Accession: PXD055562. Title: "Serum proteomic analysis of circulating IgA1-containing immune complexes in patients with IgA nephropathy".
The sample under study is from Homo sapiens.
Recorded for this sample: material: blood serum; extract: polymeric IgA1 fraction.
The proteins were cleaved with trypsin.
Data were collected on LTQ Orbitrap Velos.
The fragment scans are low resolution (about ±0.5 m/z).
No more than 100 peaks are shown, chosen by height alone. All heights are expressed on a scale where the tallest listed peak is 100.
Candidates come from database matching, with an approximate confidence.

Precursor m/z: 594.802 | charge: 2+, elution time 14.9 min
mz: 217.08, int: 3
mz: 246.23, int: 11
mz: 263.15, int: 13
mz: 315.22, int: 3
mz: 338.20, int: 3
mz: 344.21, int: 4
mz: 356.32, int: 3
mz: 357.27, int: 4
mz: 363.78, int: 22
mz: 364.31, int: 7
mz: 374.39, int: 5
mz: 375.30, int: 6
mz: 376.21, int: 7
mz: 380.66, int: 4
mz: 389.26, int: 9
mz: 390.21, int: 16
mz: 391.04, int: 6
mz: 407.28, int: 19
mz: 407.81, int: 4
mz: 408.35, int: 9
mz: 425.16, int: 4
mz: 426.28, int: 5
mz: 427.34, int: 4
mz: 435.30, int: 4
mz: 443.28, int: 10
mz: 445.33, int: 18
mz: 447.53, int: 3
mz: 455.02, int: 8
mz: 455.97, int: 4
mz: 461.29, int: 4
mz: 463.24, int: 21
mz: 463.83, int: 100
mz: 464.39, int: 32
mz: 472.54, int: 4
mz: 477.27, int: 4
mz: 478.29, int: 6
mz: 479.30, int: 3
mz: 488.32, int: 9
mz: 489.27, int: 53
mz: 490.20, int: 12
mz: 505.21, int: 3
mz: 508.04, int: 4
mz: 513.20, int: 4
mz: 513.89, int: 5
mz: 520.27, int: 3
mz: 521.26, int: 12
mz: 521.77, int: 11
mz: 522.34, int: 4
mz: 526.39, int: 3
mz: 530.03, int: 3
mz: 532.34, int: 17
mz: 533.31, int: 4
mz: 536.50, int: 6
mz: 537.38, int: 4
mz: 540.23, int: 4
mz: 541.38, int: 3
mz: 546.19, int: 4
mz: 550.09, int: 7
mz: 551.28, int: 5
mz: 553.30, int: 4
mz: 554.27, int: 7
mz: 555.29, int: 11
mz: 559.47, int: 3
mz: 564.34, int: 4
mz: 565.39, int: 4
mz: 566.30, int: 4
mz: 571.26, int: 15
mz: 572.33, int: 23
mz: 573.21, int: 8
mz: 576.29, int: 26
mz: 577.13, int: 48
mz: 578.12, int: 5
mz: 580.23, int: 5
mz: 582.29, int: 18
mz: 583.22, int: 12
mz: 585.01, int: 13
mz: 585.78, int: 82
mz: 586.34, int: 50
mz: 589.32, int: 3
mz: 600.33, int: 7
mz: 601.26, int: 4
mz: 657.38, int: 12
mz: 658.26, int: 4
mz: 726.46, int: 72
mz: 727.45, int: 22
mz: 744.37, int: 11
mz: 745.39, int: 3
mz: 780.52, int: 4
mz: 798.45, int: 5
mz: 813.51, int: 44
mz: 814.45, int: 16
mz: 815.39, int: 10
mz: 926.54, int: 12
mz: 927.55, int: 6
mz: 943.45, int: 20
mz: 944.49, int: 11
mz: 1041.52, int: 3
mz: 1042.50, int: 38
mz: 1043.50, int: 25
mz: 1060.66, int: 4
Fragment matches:
y2	246.23
y3	374.39
y6	726.46
y6++	363.78
y7	813.51
y7++	407.28
y8	944.49
b3	376.21
b4	463.24
b5	577.13
b7	815.39
b8	943.45
y3-H2O	356.32
y3-NH3	357.27
a2	217.08
a4	435.30
b8-NH3 or y8-H2O	926.54
prec-H2O++	585.78
b5 M+1	578.12
y6 M+1	727.45
y7 M+1	814.45
Plausible peptides:
1) MIMSNTHKAR - high
Formula: C48H85N17O14S2; Theoretical neutral mass: 1187.5903 Da; Share of listed intensity explained: 35%; Backbone bonds with an ion: 6 of 9; Protein match: BTB/POZ domain-containing protein 16 (BTBD16, Q32M84); Order not fixed by the main ion series: M1-I2, T6-H7, A9-R10